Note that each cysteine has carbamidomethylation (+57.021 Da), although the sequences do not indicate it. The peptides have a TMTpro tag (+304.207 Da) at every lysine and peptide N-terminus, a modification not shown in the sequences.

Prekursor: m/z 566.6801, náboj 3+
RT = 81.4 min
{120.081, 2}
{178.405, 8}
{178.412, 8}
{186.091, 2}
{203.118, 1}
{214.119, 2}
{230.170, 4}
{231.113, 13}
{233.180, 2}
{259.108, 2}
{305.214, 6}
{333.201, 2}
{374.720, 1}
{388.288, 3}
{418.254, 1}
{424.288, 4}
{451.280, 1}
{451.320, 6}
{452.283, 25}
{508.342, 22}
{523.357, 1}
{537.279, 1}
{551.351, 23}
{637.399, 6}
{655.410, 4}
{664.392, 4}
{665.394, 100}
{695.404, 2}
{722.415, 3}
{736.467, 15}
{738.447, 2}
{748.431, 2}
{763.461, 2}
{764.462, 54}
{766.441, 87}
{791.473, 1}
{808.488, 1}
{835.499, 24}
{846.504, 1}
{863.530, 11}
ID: FVNVVPT(-h2o)FGK
Match confidence: 90%
Runners-up: none in contention
Elemental formula: C70[13C]14H130N14[15N]4O18
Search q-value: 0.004
Protein: Ubiquitin-like FUBI-ribosomal protein eS30 fusion protein (FAU, P62861)
Organism: Homo sapiens
Order not fixed by the main ion series: none
Ion assignments: 665.394 is b(3) | 764.462 is b(4) | 452.283 is b(1) | 835.499 is y(5) | 551.351 is b(2) | 508.342 is y(2) | 736.467 is a(4) | 231.113 is int. T(-h2o)F | 863.530 is b(5) | 451.320 is y(1) | 637.399 is a(3) | 305.214 is tag ion | 655.410 is y(3) | 424.288 is a(1) | 214.119 is int. VN | 738.447 is y(4) | 120.081 is immonium F | 203.118 is int. T(-h2o)F-CO | 418.254 is y(5) 2+ | 523.357 is a(2) | 846.504 is b(5)-NH3

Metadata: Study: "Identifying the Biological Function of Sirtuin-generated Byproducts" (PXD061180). The material is from Homo sapiens. Proteins were cut into peptides with trypsin. The instrument in this experiment was Orbitrap Fusion Lumos; ions were fragmented by HCD.